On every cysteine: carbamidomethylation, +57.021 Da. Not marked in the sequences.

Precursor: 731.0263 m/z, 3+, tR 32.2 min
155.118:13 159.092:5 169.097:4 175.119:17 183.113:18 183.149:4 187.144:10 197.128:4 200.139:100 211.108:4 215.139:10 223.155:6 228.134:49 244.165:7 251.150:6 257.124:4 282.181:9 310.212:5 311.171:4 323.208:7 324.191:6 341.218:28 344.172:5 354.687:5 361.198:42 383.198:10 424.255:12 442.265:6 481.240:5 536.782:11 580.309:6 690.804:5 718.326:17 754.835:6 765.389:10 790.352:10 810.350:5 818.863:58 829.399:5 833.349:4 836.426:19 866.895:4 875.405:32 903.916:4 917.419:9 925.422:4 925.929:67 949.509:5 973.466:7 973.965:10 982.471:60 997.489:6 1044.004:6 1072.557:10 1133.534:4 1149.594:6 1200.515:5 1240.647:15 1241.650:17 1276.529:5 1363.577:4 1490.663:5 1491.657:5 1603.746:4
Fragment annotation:
y_1: 175.12
y_2: 361.20
y_5: 718.33
y_6: 833.35
y_10(2+): 690.80
y_11(2+): 754.84
y_12(2+): 790.35
y_13(2+): 818.86
y_14(2+): 875.41
y_15(2+): 925.93
y_16(2+): 982.47
b_2: 228.13
b_3: 341.22
b_4: 442.27
y_2-17: 344.17
y_9-17: 1200.52
y_10-17: 1363.58
y_11-18: 1490.66
y_13-17(2+): 810.35
y_14-17(2+): 866.90
y_15-17(2+): 917.42
y_16-18(2+): 973.47
y_16-17(2+): 973.97
b_2-17: 211.11
b_3-18: 323.21
b_3-17: 324.19
b_4-18: 424.26
a_2: 200.14
internal-LT-28: 187.14
internal-LT-18: 197.13
internal-LT: 215.14
internal-GAQ: 257.12
imm W: 159.09
y_11-18 13C: 1491.66
First choice: NLLTLGAQYNNRDNNEWR
Probability: 0.99
Molecular formula: C93H143N31O31
Theoretical neutral mass: 2190.0566 Da
Precursor mass error: +0.2 ppm
Bonds covered: 11 of 17
Protein's organism: Aliivibrio salmonicida
Residues whose order the peaks leave open: N1-L2, Y9-R12, N14-E16
Looks chimeric with: HITEVQGAIPAPLNYHGFPK, 3+, precursor 730.39. Ions: y_2 244.17, b_2 251.15, b_4 481.24, b_5 580.31, b_7 765.39, b_8 836.43, b_9 949.51, y_9 1072.56, y_11 1240.65

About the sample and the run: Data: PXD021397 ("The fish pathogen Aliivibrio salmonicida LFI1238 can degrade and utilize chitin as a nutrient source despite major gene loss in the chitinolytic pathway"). Taxon: Aliivibrio salmonicida LFI1238. Sample conditions: strain: LFI1238; medium: minimal medium with 1% beta-chitin as sole carbon source; time: mid-exponential phase. enzyme=trypsin. Fragment spectra were generated by HCD and measured on Q Exactive.